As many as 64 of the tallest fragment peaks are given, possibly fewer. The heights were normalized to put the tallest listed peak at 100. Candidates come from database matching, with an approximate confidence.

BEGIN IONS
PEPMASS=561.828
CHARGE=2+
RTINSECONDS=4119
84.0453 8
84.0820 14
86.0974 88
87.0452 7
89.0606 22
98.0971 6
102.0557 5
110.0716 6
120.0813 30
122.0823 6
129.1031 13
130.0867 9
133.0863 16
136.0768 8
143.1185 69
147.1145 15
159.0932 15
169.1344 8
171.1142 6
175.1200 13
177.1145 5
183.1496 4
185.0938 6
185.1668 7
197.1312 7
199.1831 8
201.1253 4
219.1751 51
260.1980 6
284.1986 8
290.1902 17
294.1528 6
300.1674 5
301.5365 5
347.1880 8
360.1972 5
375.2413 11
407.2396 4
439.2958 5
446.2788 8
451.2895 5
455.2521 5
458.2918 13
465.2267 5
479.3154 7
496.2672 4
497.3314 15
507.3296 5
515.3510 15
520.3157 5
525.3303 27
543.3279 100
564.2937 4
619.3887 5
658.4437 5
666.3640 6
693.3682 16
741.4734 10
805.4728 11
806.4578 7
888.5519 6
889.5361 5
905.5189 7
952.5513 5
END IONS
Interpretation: (cam)-LFM(ox)VLWLK
Match probability: 75%
Could also be: none found
Observed mass: 1121.641 Da
Ions assigned: {"86.10": "imm L/I", "143.12": "a1", "120.08": "imm F", "290.19": "a2", "147.11": "y1", "159.09": "imm W", "84.08": "imm K-NH3", "129.10": "y1-H2O", "805.47": "y6", "741.47": "y6-CH4SO", "130.09": "y1-NH3", "446.28": "y3", "260.20": "y2", "171.11": "b1", "952.55": "y7", "360.20": "int(M(ox)VL)", "658.44": "y5", "465.23": "b3", "300.17": "b2-H2O", "564.29": "b4"}

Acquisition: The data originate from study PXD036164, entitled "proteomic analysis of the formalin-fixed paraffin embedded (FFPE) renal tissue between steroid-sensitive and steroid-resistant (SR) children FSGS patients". The specimen is from Homo sapiens. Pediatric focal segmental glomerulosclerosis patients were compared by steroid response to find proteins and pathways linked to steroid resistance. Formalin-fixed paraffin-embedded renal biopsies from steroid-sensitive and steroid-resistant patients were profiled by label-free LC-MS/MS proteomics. Sample details: material: kidney biopsy, formalin-fixed paraffin-embedded; clinical group: focal segmental glomerulosclerosis (children). Peptides were produced with trypsin as the protease. Fragmentation was carried out by HCD, with Q Exactive HF as the instrument.